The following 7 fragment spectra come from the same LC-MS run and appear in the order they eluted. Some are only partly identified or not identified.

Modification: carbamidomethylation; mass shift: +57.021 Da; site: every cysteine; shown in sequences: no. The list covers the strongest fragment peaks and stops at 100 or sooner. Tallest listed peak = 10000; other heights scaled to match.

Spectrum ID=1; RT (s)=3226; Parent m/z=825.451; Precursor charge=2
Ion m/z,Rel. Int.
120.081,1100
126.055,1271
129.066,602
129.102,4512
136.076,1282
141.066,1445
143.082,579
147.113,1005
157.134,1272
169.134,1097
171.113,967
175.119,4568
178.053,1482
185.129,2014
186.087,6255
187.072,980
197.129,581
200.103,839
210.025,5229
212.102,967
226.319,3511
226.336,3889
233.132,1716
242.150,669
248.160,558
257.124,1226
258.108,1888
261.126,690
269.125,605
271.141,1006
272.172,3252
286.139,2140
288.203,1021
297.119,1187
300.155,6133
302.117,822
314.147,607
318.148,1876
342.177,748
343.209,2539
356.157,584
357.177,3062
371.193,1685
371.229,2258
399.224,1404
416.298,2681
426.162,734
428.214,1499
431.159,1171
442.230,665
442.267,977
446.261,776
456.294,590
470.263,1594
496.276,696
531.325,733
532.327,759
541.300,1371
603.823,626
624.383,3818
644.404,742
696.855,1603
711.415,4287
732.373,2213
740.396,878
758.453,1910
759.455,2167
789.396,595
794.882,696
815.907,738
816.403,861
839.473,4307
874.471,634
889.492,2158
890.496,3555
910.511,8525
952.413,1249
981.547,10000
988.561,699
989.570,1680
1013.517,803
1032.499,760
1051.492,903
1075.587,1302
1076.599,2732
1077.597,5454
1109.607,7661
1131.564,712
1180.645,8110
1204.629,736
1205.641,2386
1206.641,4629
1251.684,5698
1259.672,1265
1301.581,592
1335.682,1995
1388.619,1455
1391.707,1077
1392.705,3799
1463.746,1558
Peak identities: 175.119 [y1]; 272.172 [y2]; 343.209 [y3]; 456.294 [y4]; 624.383 [y6]; 711.415 [y7]; 839.473 [y8]; 910.511 [y9]; 981.547 [y10]; 1109.607 [y11]; 1180.645 [y12]; 1251.684 [y13]; 185.129 [b2]; 300.155 [b3]; 399.224 [b4]; 470.263 [b5]; 541.300 [b6]; 740.396 [b8]; 157.134 [a2]; 371.229 [a4]; 442.267 [a5]; 242.150 [int VAA]; 271.141 [int AAQ]; 286.139 [int ADV]; 342.177 [int AAQA]; 357.177 [int ADVA]
Suggested sequence: LADVAAQAAQSPALAPR, probability 99%
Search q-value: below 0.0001; Observed mass: 1648.887 Da

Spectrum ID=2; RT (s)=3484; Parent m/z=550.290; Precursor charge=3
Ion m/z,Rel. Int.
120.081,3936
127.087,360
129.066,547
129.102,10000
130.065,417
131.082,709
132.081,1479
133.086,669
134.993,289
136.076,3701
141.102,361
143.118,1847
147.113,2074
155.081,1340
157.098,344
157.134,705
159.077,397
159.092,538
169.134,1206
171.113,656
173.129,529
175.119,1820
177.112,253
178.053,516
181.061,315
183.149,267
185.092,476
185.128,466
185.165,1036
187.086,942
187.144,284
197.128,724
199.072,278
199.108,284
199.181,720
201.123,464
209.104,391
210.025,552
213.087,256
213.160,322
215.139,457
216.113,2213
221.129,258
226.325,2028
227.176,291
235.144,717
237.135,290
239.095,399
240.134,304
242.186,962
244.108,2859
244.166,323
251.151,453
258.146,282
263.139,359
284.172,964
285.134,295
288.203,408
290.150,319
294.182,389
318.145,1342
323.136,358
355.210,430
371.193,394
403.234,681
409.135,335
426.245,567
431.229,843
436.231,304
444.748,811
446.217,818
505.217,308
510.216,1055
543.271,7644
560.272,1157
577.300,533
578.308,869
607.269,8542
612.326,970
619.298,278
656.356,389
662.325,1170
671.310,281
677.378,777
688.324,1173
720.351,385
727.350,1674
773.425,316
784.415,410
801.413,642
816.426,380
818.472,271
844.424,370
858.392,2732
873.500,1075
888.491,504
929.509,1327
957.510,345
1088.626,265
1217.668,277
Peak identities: 175.119 [y1]; 510.216 [y4]; 607.269 [y5]; 720.351 [y6]; 242.186 [b2]; 929.509 [b8]; 446.217 [y4-64]; 543.271 [y5-64]; 656.356 [y6-64]; 784.415 [y7-64]; 136.076 [Imm-Y]
Suggested sequence: LKPGYLEQLPGM(ox)MR, probability 50%; else LKPGYLEQLPGMM(ox)R, probability 40%
Positional isomers that this scan does not fully resolve.
Observed mass: 1647.848 Da
Apparently also in the isolation window: GWMDWAAHK (2+, m/z 551.25): 147.113 [y1]; 244.108 [b2]; 284.172 [y2]; 355.210 [y3]; 426.245 [y4]; 612.326 [y5]; 727.350 [y6]; 858.392 [y7]

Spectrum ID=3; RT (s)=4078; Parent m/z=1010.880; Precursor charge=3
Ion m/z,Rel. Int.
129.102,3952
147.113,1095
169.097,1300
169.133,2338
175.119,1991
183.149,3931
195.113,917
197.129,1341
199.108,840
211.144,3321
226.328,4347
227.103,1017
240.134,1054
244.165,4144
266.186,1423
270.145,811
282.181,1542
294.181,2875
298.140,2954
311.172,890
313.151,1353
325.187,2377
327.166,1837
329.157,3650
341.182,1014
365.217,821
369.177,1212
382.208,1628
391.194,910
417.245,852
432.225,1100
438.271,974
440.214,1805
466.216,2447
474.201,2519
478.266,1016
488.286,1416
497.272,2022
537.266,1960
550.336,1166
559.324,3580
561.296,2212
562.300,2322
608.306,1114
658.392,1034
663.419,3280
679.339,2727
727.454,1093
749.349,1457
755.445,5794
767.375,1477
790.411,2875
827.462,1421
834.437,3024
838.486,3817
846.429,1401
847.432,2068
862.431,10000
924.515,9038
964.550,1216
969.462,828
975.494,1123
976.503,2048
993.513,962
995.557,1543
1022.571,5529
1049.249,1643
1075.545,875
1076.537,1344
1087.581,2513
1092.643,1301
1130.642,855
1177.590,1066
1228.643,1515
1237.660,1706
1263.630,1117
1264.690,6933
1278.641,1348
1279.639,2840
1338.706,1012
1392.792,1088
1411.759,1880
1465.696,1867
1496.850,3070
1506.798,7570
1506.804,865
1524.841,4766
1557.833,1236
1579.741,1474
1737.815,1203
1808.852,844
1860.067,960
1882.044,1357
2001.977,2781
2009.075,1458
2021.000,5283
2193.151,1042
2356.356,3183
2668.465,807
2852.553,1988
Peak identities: 147.113 [y1]; 244.165 [y2]; 432.225 [y4]; 838.486 [y8]; 1022.571 [y10]; 1237.660 [y12]; 1338.706 [y13]; 1506.798 [y15]; 329.157 [b3]; 466.216 [b4]; 749.349 [b6]; 862.431 [b7]; 1087.581 [b9]; 1411.759 [b12]; 1524.841 [b13]; 2009.075 [b18]; 2193.151 [b20]; 129.102 [y1-18]; 834.437 [a7]; 1496.850 [a13]; 270.145 [int PAT]; 282.181 [int IPA]; 294.181 [int PPV]; 313.151 [int SQP]; 325.187 [int PVQ]; 438.271 [int PVQI]; 478.266 [int PSPPV]; 550.336 [int PKPVQ]; 663.419 [int PKPVQI]
Suggested sequence: RGDHPWIPKPVQIPATSQPSPPVLGMPK, probability 99%
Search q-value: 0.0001; Source protein: Microtubule-associated protein 6 (Map6, Q63560); Observed mass: 3029.618 Da

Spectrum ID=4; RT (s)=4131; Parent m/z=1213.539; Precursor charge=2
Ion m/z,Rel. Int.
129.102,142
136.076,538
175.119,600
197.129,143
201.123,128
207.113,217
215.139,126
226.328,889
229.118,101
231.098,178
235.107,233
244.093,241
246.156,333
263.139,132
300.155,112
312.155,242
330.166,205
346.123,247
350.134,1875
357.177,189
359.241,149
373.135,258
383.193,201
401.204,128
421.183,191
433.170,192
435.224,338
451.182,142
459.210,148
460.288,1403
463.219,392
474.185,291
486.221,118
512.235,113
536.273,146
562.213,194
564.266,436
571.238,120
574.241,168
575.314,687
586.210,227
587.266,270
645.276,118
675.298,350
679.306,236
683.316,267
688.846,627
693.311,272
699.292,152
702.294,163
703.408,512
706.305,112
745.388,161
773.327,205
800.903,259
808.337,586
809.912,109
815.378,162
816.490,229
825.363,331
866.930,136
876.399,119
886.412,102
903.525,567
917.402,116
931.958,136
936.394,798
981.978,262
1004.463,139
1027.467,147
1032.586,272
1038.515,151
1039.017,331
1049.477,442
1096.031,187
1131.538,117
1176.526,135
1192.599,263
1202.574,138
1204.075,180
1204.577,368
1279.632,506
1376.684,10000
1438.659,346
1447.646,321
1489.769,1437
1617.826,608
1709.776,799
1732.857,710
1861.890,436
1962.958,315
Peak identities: 263.139 [y2]; 683.316 [y6]; 1438.659 [y14]; 1709.776 [y17]; 244.093 [b2]; 586.210 [b6-18]; 699.292 [b7-18]
Suggested sequence: ENGSDTLPSSPGSGDQTLPDHAPF, probability 60%
Observed mass: 2425.063 Da
Apparently also in the isolation window: YADLTEDQLPSCESLKDTIAR (2+, m/z 1213.08): 175.119 [y1]; 235.107 [b2]; 246.156 [y2]; 350.134 [b3]; 359.241 [y3]; 460.288 [y4]; 463.219 [b4]; 564.266 [b5]; 575.314 [y5]; 693.311 [b6]; 703.408 [y6]; 808.337 [b7]; 816.490 [y7]; 903.525 [y8]; 936.394 [b8]; 1049.477 [b9]; 1192.599 [y10]; 1279.632 [y11]; 1376.684 [y12]; 1489.769 [y13]; 1617.826 [y14]; 1732.857 [y15]; 1861.890 [y16]

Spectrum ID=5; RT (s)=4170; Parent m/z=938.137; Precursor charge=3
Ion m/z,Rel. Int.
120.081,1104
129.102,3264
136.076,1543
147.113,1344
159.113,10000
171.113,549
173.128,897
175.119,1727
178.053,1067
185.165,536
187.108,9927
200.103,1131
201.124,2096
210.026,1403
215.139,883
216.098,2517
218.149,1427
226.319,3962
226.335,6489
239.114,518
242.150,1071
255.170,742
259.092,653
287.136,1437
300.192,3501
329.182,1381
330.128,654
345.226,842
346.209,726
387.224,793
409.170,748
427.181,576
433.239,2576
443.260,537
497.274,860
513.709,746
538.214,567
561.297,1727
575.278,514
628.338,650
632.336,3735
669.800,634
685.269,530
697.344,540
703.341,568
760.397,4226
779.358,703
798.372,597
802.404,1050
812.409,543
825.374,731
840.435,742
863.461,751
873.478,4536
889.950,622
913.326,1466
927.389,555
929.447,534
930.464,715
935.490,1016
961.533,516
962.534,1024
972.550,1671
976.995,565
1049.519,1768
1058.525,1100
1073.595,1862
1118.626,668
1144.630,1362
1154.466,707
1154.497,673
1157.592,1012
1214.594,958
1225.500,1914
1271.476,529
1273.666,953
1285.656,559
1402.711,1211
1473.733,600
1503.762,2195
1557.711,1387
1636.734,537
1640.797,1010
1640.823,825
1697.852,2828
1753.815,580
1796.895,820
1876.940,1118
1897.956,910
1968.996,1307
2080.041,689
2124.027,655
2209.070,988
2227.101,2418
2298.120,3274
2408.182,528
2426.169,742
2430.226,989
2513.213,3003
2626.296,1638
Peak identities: 147.113 [y1]; 218.149 [y2]; 346.209 [y3]; 433.239 [y4]; 561.297 [y5]; 632.336 [y6]; 760.397 [y7]; 873.478 [y8]; 972.550 [y9]; 1073.595 [y10]; 1144.630 [y11]; 1273.666 [y12]; 1402.711 [y13]; 1503.762 [y14]; 1640.823 [y15]; 1697.852 [y16]; 1897.956 [y18]; 1968.996 [y19]; 1049.519 [y20^2+]; 2227.101 [y21]; 2298.120 [y22]; 2426.169 [y23]; 2513.213 [y24]; 2626.296 [y25]; 187.108 [b2]; 300.192 [b3]; 387.224 [b4]; 129.102 [y1-18]; 201.124 [y2-17]; 329.182 [y3-17]; 628.338 [y12-18^2+]; 812.409 [y15-17^2+]; 889.950 [y17-18^2+]; 2080.041 [y20-18]; 2209.070 [y21-18]; 2408.182 [y23-18]; 497.274 [b5-18]; 697.344 [b7-18]; 159.113 [a2]; 200.103 [int QA]; 216.098 [int SQ]; 239.114 [int HT]; 242.150 [int IQ]; 259.092 [int EE]; 287.136 [int SQA]; 330.128 [int AEE]
Suggested sequence: SVLSQAEEATVGHTEEATVIQAQSQAK, probability 99%
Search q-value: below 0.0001; Source protein: A-kinase anchor protein 5 (Akap5, P24587); Observed mass: 2811.389 Da

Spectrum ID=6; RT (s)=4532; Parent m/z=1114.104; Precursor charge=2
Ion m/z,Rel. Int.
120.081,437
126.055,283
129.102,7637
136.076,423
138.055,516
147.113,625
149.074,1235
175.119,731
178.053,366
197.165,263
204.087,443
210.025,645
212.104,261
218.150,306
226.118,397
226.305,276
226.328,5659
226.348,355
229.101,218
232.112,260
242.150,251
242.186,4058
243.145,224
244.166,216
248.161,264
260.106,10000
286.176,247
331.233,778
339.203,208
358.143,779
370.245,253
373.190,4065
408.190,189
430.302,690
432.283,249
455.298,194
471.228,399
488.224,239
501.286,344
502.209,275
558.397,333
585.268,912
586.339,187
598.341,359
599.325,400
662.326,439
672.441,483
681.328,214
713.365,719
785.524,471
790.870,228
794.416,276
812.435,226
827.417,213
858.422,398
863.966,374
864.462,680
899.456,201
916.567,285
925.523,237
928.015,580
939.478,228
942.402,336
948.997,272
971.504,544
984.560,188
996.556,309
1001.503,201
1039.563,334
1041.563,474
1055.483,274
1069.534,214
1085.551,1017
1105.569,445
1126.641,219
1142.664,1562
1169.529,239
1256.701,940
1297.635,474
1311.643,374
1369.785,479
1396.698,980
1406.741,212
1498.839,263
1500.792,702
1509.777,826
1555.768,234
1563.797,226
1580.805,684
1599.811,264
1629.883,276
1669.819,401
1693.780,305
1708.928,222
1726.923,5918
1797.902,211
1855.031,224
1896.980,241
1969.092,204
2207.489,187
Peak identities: 147.113 [y1]; 218.150 [y2]; 331.233 [y3]; 430.302 [y4]; 558.397 [y5]; 672.441 [y6]; 785.524 [y7]; 916.567 [y8]; 1142.664 [y10]; 1256.701 [y11]; 1369.785 [y12]; 1498.839 [y13]; 1629.883 [y14]; 1726.923 [y15]; 863.966 [y15^2+]; 1855.031 [y16]; 928.015 [y16^2+]; 984.560 [y17^2+]; 260.106 [b2]; 373.190 [b3]; 501.286 [b4]; 598.341 [b5]; 858.422 [b7]; 971.504 [b8]; 1085.551 [b9]; 1311.643 [b11]; 1555.768 [b13]; 1669.819 [b14]; 1797.902 [b15]; 899.456 [b15^2+]; 1896.980 [b16]; 948.997 [b16^2+]; 129.102 [y1-18]; 1708.928 [y15-18]; 232.112 [a2]; 212.104 [int NP]; 229.101 [int PM]; 242.150 [int QL]; 242.186 [int LK]; 243.145 [int NK]; 358.143 [int PME]; 370.245 [int QLK]; 455.298 [int LNKV]; 471.228 [int PMEI]; 585.268 [int PMEIN]; 713.365 [int PEMLNK]; 864.462 [y15^2+ isotope]
Suggested sequence: MQLKPMEINPEMLNKVLAK, probability 99%
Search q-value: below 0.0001; Source protein: Ubiquitin carboxyl-terminal hydrolase isozyme L1 (Uchl1, Q00981); Observed mass: 2226.193 Da

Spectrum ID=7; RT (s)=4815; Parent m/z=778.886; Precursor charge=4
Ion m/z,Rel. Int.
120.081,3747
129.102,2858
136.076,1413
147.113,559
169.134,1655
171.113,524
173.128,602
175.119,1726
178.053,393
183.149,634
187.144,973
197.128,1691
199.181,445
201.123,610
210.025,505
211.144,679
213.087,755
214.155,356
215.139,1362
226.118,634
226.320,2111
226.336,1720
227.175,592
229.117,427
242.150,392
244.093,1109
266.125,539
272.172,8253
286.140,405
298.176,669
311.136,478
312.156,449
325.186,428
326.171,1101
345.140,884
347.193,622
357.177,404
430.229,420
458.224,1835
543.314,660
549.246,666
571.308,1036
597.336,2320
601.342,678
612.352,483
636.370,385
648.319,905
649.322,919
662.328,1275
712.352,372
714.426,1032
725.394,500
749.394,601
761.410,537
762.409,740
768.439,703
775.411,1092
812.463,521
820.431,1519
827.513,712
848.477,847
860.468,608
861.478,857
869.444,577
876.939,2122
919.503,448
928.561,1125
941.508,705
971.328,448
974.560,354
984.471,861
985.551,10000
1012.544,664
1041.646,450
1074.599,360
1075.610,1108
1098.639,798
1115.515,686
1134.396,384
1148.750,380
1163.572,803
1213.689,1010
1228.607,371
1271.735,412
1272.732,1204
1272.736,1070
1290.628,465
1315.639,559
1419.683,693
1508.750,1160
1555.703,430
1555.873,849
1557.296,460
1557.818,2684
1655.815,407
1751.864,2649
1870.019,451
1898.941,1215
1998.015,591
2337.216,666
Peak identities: 175.119 [y1]; 272.172 [y2]; 597.336 [y5]; 725.394 [y6]; 869.444 [y8]; 984.471 [y9]; 1115.515 [y10]; 775.411 [b13^2+]; 1751.864 [b15]; 1898.941 [b16]; 1998.015 [b17]; 226.118 [b2-18]; 325.186 [int PVQ]; 326.171 [int PLD]; 120.081 [Imm-F]
Suggested sequence: DKPVQIRPWNLSDSDFVMDGSQPLDPR, probability 90%
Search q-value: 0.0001; Observed mass: 3111.515 Da
Apparently also in the isolation window: LTDQLPLIIVCDR (2+, m/z 778.43): 215.139 [b2]; 458.224 [b4]; 549.246 [y4]; 571.308 [b5]; 662.328 [y5]; 985.551 [y8]; 1098.639 [y9]

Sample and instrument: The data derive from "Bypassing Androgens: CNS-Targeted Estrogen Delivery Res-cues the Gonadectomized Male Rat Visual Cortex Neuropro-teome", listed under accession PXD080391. The sample is from Rattus norvegicus. Experimental condition: strain: Brown Norway; material: visual cortex. Digest: trypsin. For these measurements the instrument was Orbitrap Exploris 480.